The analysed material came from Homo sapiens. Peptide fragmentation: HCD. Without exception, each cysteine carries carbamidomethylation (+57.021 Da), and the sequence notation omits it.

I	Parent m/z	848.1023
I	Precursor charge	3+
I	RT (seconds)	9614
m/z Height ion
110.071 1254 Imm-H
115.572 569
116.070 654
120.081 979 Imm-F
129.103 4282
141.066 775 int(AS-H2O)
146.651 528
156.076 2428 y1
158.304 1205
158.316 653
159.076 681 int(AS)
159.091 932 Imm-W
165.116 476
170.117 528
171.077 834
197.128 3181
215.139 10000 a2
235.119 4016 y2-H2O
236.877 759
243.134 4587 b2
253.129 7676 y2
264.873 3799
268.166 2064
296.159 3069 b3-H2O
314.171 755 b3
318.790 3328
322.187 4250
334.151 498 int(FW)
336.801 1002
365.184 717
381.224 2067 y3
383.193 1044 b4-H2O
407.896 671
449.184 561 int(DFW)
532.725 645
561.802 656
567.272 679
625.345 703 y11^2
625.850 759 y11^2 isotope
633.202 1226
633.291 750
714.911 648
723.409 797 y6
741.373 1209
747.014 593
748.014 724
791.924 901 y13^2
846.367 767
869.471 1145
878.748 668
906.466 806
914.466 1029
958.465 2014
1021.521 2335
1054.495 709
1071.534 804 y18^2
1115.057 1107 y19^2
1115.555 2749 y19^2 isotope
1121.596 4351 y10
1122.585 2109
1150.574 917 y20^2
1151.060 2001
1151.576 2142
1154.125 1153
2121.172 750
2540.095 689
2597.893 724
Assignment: ELASTTQ(+0.98)IDFWKPDSVTQIKPH
Probability: 90%
Precursor error: +3.9 ppm
Intensity explained: 49%
Organism: Homo sapiens
Order not shown by the fragments: E1-L2, T5-D9, F10-W11, P13-V16, T17-I19